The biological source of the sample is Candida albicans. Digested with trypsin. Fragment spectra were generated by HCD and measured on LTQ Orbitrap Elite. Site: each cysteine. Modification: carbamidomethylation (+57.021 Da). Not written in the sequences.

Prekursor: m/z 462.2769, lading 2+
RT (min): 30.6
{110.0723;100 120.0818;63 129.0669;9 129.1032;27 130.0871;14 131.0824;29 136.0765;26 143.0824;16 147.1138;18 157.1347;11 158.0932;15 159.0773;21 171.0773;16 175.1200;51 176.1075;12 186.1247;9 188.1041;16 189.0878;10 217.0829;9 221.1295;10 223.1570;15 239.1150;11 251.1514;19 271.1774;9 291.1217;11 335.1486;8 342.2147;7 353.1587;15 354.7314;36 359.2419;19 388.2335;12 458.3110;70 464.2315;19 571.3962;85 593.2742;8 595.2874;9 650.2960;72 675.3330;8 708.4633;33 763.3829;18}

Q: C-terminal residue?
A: R, that is, arginine.

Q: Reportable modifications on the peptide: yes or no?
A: The answer is no.

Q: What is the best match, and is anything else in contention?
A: NTHLVAIR
Conf.: 0.99

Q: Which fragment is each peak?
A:
  110.0723 H immonium
  571.3962 y5
  458.3110 y4
  175.1200 y1
  354.7314 y6 2+
  359.2419 y3
  251.1514 internal HL
  188.1041 a2
  223.1570 internal HL-CO
  353.1587 b3
  158.0932 y1-NH3
  239.1150 internal TH
  271.1774 y2-NH3
  335.1486 b3-H2O
  342.2147 y3-NH3
Further peaks fit a co-eluting peptide: SAIGEGMTR/2 at m/z 461.23, with b2 159.0773, y4 464.2315, y5 593.2742, y6 650.2960, y7 763.3829